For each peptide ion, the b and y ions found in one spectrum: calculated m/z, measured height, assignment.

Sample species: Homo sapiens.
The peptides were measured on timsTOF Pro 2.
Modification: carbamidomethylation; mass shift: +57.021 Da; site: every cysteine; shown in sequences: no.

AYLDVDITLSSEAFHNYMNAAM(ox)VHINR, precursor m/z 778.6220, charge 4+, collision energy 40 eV
235.108; 435 = b2 | 348.192; 242 = b3 | 402.246; 594 = y3 | 463.219; 297 = b4 | 539.305; 45 = y4 | 562.287; 311 = b5 |
677.314; 307 = b6 | 725.340; 495 = y12^2 | 785.409; 371 = y6 | 790.398; 371 = b7 | 793.869; 425 = y13^2 | 856.446; 292 = y7 |
902.922; 470 = y15^2 | 927.483; 247 = y8 | 967.443; 386 = y16^2 | 1010.959; 376 = y17^2 | 1041.526; 104 = y9 | 1054.475; 999 = y18^2 |
1111.017; 49 = y19^2 | 1161.541; 371 = y20^2 | 1178.594; 168 = b11 | 1275.597; 262 = y22^2

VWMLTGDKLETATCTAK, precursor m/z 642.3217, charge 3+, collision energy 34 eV
417.195; 431 = b3 | 479.228; 395 = y4 | 580.276; 338 = y5 | 631.327; 446 = b5 | 651.313; 338 = y6 | 698.343; 187 = y13^2 |
752.361; 180 = y7 | 754.885; 999 = y14^2 | 820.405; 395 = y15^2 | 881.403; 65 = y8 | 913.445; 481 = y16^2 | 994.487; 539 = y9 |
1173.597; 359 = b10

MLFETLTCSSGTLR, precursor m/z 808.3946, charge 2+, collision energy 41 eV
245.132; 401 = b2 | 288.203; 449 = y2 | 389.251; 289 = y3 | 392.200; 545 = b3 | 446.272; 433 = y4 | 521.243; 577 = b4 |
533.304; 363 = y5 | 620.336; 502 = y6 | 622.291; 422 = b5 | 735.375; 662 = b6 | 780.367; 865 = y7 | 836.422; 497 = b7 |
881.415; 513 = y8 | 994.499; 999 = y9 | 1083.485; 192 = b9 | 1095.546; 411 = y10 | 1224.589; 726 = y11 | 1371.657; 315 = y12

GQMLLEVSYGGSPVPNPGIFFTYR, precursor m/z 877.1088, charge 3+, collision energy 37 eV
317.128; 445 = b3 | 439.230; 664 = y3 | 500.766; 542 = y8^2 | 543.296; 432 = b5 | 586.298; 262 = y4 | 606.314; 725 = y10^2 |
704.375; 493 = y12^2 | 733.367; 280 = y5 | 771.407; 755 = b7 | 776.401; 274 = y14^2 | 804.912; 761 = y15^2 | 846.451; 110 = y6 |
858.439; 213 = b8 | 886.444; 579 = y16^2 | 929.960; 999 = y17^2 | 1000.525; 384 = y8 | 1044.015; 597 = y19^2 | 1211.621; 299 = y10 |
1418.698; 341 = b14

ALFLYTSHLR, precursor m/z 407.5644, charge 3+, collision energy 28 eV
288.203; 497 = y2 | 425.262; 497 = y3 | 445.248; 614 = y7^2 | 512.294; 479 = y4 | 613.342; 999 = y5 | 776.405; 871 = y6 |
889.489; 555 = y7

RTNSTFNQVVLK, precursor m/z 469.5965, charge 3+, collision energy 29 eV
359.265; 364 = y3 | 372.199; 915 = b3 | 458.334; 486 = y4 | 459.231; 775 = b4 | 475.228; 999 = b8^2 | 560.279; 765 = b5 |
586.392; 607 = y5 | 700.435; 691 = y6 | 707.347; 187 = b6 | 821.390; 551 = b7 | 847.504; 700 = y7 | 949.449; 336 = b8

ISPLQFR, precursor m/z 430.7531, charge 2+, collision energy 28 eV
322.187; 121 = y2 | 411.260; 28 = b4 | 450.246; 148 = y3 | 563.330; 623 = y4 | 660.383; 999 = y5 | 747.415; 375 = y6

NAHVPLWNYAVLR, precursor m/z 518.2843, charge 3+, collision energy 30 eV
288.203; 787 = y2 | 323.146; 999 = b3 | 387.271; 840 = y3 | 422.215; 742 = b4 | 458.309; 583 = y4 | 519.267; 575 = b5 |
621.372; 654 = y5 | 632.352; 292 = b6 | 735.415; 168 = y6 | 818.431; 477 = b7